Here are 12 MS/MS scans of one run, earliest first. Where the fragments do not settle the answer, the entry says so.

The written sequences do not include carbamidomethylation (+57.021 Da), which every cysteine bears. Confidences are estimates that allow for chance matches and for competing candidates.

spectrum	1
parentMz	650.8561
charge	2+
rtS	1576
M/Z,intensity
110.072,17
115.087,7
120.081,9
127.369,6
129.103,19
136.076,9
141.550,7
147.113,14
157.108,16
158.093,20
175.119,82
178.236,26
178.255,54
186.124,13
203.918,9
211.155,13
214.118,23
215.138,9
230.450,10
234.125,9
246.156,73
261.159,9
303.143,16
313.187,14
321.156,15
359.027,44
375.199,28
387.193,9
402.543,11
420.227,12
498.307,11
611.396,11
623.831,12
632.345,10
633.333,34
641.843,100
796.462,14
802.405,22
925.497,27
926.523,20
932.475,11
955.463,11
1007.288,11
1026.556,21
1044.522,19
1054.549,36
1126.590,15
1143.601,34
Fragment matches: 157.11 is y1-H2O; 158.09 is y1-NH3; 175.12 is y1; 246.16 is y2; 375.20 is y3; 498.31 is b4; 611.40 is b5; 641.84 is precursor-NH3++; 796.46 is b7; 802.41 is y7; 925.50 is b8; 1026.56 is a9; 1044.52 is y9; 1054.55 is b9; 1126.59 is y10-NH3; 1143.60 is y10
Interpretation: RVLELANEEAR selected as M+1 (very strong, 99%)

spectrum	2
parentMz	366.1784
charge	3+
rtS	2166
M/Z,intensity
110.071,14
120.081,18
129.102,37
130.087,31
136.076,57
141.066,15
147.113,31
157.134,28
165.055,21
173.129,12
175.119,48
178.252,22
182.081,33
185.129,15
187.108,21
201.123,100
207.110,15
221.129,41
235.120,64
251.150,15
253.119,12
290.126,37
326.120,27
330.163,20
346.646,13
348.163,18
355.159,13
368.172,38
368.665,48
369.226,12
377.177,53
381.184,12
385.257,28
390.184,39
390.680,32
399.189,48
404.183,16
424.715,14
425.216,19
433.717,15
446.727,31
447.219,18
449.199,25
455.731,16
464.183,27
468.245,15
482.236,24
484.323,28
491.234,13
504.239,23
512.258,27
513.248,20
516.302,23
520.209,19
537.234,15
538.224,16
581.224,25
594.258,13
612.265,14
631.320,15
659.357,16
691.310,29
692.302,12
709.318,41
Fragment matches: 129.10 is y1-H2O; 130.09 is y1-NH3; 147.11 is y1; 390.18 is y7-H2O++; 390.68 is y7-NH3++; 399.19 is y7++; 446.73 is y8-H2O++; 447.22 is y8-NH3++; 455.73 is y8++; 504.24 is y9-H2O++; 513.25 is y9++
Interpretation: ADIPTDVTVK plus a calcium ion in place of two protons (+37.947 Da), site not determined (weak, 40%)

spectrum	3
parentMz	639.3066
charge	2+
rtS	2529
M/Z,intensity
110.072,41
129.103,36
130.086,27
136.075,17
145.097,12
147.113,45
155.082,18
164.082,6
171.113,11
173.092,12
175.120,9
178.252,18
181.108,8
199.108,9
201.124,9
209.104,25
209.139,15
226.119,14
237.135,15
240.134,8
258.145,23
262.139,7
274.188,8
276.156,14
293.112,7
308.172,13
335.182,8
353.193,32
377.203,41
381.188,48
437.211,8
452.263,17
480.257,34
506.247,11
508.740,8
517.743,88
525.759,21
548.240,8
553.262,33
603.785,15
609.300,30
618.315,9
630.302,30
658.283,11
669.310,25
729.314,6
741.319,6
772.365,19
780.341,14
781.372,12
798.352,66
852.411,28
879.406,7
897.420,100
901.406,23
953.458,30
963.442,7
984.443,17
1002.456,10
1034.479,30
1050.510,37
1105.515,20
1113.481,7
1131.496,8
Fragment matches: 110.07 is imm. H; 129.10 is y1-H2O; 130.09 is y1-NH3; 136.08 is imm. Y; 145.10 is a2; 147.11 is y1; 155.08 is b2-H2O; 173.09 is b2; 181.11 is int. AH-CO; 209.10 is int. AH; 209.14 is int. HV-CO; 226.12 is b3-H2O; 237.14 is int. HV; 258.15 is y2-H2O; 276.16 is y2; 293.11 is int. EY; 308.17 is int. AHV; 353.19 is a4; 377.20 is y3; 381.19 is b4; 437.21 is int. AHVE; 452.26 is a5; 480.26 is b5; 506.25 is y4; 508.74 is y8-H2O++; 517.74 is y8++; 553.26 is y9++; 603.79 is y10++; 609.30 is b6; 630.30 is precursor-H2O++; 669.31 is y5; 772.37 is b7; 780.34 is y6-H2O; 798.35 is y6; 879.41 is y7-H2O; 897.42 is y7; 901.41 is b8; 984.44 is b9-H2O; 1002.46 is b9; 1034.48 is y8; 1105.52 is y9; 1113.48 is b10-H2O; 1131.50 is b10
Interpretation: ATAHVEYETEK (very strong, 99%)

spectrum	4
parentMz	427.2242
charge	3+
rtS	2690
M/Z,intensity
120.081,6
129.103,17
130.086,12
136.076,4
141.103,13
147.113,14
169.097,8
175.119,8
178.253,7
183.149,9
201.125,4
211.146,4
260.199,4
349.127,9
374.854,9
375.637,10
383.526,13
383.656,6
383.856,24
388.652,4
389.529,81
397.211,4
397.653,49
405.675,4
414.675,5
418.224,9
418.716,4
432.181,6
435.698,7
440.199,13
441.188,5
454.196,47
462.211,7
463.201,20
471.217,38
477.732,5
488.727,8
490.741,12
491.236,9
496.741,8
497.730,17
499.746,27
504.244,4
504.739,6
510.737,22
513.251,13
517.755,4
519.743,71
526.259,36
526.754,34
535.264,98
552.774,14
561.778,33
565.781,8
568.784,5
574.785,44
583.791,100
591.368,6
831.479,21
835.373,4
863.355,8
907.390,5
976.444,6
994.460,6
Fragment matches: 129.10 is y1-H2O; 130.09 is y1-NH3; 147.11 is y1; 183.15 is a2; 211.15 is b2; 260.20 is y2; 389.53 is y11+++; 490.74 is y9-H2O++; 491.24 is y9-NH3++; 499.75 is y9++; 526.26 is y10-H2O++; 526.75 is y10-NH3++; 535.26 is y10++; 574.79 is y11-H2O++; 583.79 is y11++; 907.39 is b9
Interpretation: LPAATSQAELLK with a calcium ion in place of two protons (+37.947 Da); the site is not settled (strong, 90%)

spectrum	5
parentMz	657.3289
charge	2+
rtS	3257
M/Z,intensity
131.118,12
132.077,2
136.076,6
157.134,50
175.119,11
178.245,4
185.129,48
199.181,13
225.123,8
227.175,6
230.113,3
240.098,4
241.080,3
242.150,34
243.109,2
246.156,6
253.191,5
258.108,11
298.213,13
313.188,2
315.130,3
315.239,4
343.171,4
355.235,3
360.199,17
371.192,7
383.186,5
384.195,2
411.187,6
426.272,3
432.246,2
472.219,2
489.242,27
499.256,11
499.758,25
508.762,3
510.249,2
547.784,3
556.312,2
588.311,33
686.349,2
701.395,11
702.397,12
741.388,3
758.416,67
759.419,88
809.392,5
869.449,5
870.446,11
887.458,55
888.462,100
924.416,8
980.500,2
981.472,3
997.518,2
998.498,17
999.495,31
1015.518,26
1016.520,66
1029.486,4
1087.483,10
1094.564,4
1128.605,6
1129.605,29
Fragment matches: 136.08 is imm. Y; 175.12 is y1; 199.18 is a2; 227.18 is b2; 809.39 is y8; 924.42 is y9; 1087.48 is y10
Interpretation: LIYDGNFSGATR (weak, 45%)

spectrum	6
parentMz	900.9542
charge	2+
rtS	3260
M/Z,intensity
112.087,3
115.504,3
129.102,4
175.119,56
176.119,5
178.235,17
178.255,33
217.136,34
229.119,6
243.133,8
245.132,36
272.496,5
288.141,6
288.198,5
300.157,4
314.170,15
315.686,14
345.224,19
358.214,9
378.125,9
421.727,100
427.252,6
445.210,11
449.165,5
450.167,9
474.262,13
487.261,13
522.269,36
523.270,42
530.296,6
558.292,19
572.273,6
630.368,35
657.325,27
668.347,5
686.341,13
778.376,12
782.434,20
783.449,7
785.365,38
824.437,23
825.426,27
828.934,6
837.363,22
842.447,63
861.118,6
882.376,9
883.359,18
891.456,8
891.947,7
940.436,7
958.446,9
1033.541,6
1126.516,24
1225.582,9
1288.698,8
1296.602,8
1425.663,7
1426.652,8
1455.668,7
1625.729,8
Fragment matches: 112.09 is imm. R-NH3; 175.12 is y1; 217.14 is a2; 243.13 is int. IE; 245.13 is b2; 288.20 is y2; 300.16 is int. EAV; 314.17 is int. IEA; 345.22 is y3; 358.21 is b3; 427.25 is int. IIEA; 474.26 is y4; 487.26 is b4; 530.30 is a5; 558.29 is b5; 572.27 is y10++; 630.37 is y5; 657.33 is y12++; 778.38 is y14++; 824.44 is y7-H2O; 825.43 is b8-H2O; 842.45 is y7; 891.46 is precursor-H2O++; 891.95 is precursor-NH3++; 940.44 is b9-H2O; 958.45 is b9; 1126.52 is y10-NH3; 1225.58 is y11-NH3; 1296.60 is y12-NH3; 1425.66 is y13-NH3; 1455.67 is b13
Interpretation: MIIEAVGEDPDREGLR selected as M+1 (very strong, 99%)

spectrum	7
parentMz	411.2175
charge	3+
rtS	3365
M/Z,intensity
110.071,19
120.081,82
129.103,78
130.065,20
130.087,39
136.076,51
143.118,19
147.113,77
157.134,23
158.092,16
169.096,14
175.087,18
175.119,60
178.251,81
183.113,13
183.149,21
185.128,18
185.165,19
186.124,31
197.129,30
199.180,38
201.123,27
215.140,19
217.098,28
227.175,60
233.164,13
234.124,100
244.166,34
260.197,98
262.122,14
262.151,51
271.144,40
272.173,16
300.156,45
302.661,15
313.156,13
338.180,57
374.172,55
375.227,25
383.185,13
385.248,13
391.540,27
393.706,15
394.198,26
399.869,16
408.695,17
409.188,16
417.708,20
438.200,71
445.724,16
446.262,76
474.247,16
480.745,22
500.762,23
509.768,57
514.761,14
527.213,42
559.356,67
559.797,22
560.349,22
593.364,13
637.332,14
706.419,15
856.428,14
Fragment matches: 129.10 is y1-H2O; 130.09 is y1-NH3; 147.11 is y1; 186.12 is a2; 244.17 is y2; 409.19 is y7-NH3++; 417.71 is y7++; 474.25 is y8++; 500.76 is y9-H2O++; 509.77 is y9++
Interpretation: NVAIPVDQLPK with a calcium ion in place of two protons (+37.947 Da) (unlocalised) (strong, 90%)

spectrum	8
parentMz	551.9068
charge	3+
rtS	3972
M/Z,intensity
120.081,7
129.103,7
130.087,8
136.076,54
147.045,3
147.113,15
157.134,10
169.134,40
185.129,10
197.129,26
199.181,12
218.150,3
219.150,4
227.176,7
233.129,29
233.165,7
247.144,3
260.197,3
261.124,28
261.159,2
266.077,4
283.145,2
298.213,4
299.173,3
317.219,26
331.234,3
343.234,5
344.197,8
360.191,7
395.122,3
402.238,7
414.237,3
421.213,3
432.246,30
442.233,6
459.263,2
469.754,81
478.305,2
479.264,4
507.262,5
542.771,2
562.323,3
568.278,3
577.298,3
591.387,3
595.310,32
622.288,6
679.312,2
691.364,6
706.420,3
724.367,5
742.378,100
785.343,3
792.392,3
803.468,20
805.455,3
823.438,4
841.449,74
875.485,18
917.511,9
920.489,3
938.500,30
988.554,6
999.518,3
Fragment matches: 120.08 is imm. F; 136.08 is imm. Y
Interpretation: SPLAGDYFDEMDHR selected as M+1 (weak, 50%)

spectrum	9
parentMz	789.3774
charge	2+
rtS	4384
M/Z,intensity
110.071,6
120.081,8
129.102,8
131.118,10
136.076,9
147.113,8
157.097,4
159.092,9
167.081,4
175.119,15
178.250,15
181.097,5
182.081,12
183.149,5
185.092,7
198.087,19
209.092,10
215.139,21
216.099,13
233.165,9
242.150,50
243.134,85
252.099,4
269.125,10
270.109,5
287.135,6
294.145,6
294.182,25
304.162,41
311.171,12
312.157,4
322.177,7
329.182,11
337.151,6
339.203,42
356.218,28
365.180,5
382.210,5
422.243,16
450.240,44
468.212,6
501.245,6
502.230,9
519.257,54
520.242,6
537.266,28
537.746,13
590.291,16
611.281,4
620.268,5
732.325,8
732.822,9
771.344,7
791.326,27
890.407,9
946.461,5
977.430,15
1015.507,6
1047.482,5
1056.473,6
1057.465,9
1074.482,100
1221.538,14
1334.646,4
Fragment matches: 120.08 is imm. F; 129.10 is int. VG-CO; 157.10 is int. VG; 167.08 is int. PS-H2O; 175.12 is y1; 185.09 is int. PS; 215.14 is a2; 243.13 is b2; 287.14 is y2-NH3; 304.16 is y2; 356.22 is b3; 537.75 is y11++; 611.28 is y12++; 620.27 is y6; 791.33 is y8; 890.41 is y9; 977.43 is y10; 1056.47 is y11-H2O; 1057.47 is y11-NH3; 1074.48 is y11; 1221.54 is y12; 1334.65 is y13
Interpretation: LELFPSVGNGSGDER selected as M+1 (strong, 90%)

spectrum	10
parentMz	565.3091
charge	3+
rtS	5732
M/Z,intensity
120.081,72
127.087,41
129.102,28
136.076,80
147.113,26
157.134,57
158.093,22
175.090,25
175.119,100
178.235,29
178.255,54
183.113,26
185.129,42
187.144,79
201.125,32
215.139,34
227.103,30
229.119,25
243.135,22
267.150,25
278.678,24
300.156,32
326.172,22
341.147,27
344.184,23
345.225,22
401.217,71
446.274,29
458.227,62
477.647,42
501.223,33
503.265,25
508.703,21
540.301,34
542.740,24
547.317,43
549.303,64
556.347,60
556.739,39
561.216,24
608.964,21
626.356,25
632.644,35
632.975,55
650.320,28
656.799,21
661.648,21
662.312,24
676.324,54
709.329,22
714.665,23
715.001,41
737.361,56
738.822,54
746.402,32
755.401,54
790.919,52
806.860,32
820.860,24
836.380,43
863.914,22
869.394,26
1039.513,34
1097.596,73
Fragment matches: 129.10 is y1-H2O; 136.08 is imm. Y; 147.11 is y1; 157.13 is a2; 185.13 is b2; 201.13 is y2-NH3; 278.68 is y6++; 556.35 is y6; 746.40 is y15-H2O++; 755.40 is y15++; 790.92 is y16++; 869.39 is b8; 1039.51 is b10
Interpretation: LAEEIGAYLGVPLGAAK with a sodium ion in place of a proton (+21.982 Da); the site is not settled (weak, 40%)

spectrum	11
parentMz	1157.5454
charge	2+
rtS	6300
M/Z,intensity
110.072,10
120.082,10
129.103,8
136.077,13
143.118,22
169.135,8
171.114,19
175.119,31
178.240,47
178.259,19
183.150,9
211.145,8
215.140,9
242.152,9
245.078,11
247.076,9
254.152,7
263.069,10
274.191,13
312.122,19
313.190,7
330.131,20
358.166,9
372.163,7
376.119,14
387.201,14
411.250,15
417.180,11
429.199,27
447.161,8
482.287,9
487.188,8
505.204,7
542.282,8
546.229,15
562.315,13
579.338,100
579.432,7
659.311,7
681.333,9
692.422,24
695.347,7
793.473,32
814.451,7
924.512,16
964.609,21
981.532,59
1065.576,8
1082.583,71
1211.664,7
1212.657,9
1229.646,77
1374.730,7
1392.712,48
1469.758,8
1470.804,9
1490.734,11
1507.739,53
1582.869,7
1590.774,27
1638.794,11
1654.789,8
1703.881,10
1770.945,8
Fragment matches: 110.07 is imm. H; 120.08 is imm. F; 136.08 is imm. Y; 143.12 is a2; 171.11 is b2; 175.12 is y1; 183.15 is int. LP-CO; 211.15 is int. LP; 215.14 is int. TL; 245.08 is int. DE; 247.08 is int. MD; 263.07 is int. M(+15.99)D; 274.19 is y2; 376.12 is int. MDE; 411.25 is y3; 417.18 is b4; 482.29 is y4; 546.23 is b5; 562.32 is y5-NH3; 579.34 is y5; 659.31 is b6; 692.42 is y6; 793.47 is y7; 924.51 is y8; 981.53 is y9; 1082.58 is y10; 1229.65 is y11; 1392.71 is y12; 1490.73 is y13-NH3; 1507.74 is y13; 1590.77 is y14-CH4SO; 1654.79 is y14
Interpretation: AVMDELM(+15.99)DYFTGMTLPAHVR selected as M+1 (very strong, 99%)

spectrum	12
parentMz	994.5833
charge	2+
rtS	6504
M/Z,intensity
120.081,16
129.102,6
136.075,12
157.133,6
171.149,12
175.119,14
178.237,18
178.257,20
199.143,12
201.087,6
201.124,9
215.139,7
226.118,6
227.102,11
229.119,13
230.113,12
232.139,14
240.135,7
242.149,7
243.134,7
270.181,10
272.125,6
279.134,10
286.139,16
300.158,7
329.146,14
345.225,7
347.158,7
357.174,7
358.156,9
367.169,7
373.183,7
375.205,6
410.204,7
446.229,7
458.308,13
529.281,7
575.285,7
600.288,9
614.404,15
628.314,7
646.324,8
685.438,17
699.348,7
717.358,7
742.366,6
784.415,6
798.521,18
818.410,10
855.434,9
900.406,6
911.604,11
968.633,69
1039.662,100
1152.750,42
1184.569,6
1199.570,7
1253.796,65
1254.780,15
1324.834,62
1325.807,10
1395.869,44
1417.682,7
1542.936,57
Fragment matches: 120.08 is imm. F; 175.12 is y1; 215.14 is int. TI; 232.14 is y2; 242.15 is int. IAG; 270.18 is int. GVL; 272.13 is b3-H2O; 329.15 is b4-H2O; 345.23 is y3; 347.16 is b4; 375.21 is int. GVFA; 446.23 is b5; 458.31 is y4; 575.29 is b6-H2O; 614.40 is y6; 646.32 is b7-H2O; 685.44 is y7; 717.36 is b8-H2O; 798.52 is y8; 818.41 is b9-H2O; 911.60 is y9; 968.63 is y10; 1039.66 is y11; 1152.75 is y12; 1253.80 is y13; 1324.83 is y14; 1395.87 is y15; 1542.94 is y16
Interpretation: TSTGVFAATIAGLIAGVLIGR (very strong, 99%)

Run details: Sampled organism(s): Moorella thermoacetica ATCC 39073. Proteomics of the Moorella thermoacetica-CdS photosynthetic biohybrid system, aiming to clarify electron transport, CO2 fixation and energy production. Sample details: strain: ATCC 39073. Protease used: trypsin. Mass spectrometer: Orbitrap Fusion Lumos. Fragmentation method: HCD.